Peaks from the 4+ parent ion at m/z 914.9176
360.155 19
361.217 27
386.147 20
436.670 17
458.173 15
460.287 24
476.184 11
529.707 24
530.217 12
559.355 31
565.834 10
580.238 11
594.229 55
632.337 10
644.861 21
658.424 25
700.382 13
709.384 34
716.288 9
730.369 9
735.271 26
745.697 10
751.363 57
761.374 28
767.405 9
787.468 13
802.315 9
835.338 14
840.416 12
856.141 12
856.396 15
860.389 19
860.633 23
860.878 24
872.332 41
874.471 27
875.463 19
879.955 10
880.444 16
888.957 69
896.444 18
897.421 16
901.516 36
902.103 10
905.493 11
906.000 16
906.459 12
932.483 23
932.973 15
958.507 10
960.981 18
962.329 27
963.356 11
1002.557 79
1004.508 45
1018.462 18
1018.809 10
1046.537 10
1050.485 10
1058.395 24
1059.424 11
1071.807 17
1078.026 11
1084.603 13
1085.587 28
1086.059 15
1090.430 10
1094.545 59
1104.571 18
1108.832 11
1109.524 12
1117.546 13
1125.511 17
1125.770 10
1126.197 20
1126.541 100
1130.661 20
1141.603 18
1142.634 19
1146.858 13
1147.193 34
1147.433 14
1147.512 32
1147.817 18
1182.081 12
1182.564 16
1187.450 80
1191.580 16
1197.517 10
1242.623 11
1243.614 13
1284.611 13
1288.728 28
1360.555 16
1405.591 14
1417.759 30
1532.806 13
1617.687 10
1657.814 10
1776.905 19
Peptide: AFPQC(cam)SFDHWEPM(ox)SGSPFDEGTKTNEVVVSVR
Confidence in the match: 0.99
Formula: C160H234N42O53S2 | Monoisotopic mass: 3655.6348 Da | Mass error: +1.8 ppm | Matched intensity: 54% | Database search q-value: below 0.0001 | From protein: Tr-type G domain-containing protein (PTTT1_LOCUS10886, A0A8J9X1A3) | Protein positions: 699-730 | Protein's organism: Phaeodactylum tricornutum | Precursor neutral mass: 3655.641 Da
Matched peaks:
- internal PFD, 360.155
- y3, 361.217
- internal PQC(cam), 386.147
- y4, 460.287
- internal PM(ox)SGS, 476.184
- y5, 559.355
- y10^2, 565.834
- y12^2, 644.861
- y6, 658.424
- y13-H2O^2, 700.382
- y13^2, 709.384
- internal PQC(cam)SFD, 735.271
- y21^3, 751.363
- y7, 787.468
- y23^3, 856.396
- y30^4, 860.389
- y30^4 13C, 860.633
- y30^4 13C2, 860.878
- y16-H2O^2, 879.955
- y16-NH3^2, 880.444
- y16^2, 888.957
- y8, 901.516
- y24^3, 902.103
- y17^2, 932.483
- y18^2, 960.981
- y9, 1002.557
- y19^2, 1004.508
- y27^3, 1018.462
- y28^3, 1071.807
- y20^2, 1078.026
- b9, 1090.430
- y21-CH4SO^2, 1094.545
- y21-H2O^2, 1117.546
- y21^2, 1126.541
- y10, 1130.661
- y30^3, 1146.858
- y30^3 13C, 1147.193
- y22-H2O^2, 1182.081
- y22-NH3^2, 1182.564
- y12, 1288.728
- b11, 1405.591
- y13, 1417.759
- y14, 1532.806
- y16, 1776.905

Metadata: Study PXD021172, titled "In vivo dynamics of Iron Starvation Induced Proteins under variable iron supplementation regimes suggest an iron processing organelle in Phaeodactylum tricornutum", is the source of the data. The origin of the sample is Phaeodactylum tricornutum. Peptides were produced with trypsin as the protease. Which instrument? Q Exactive Plus.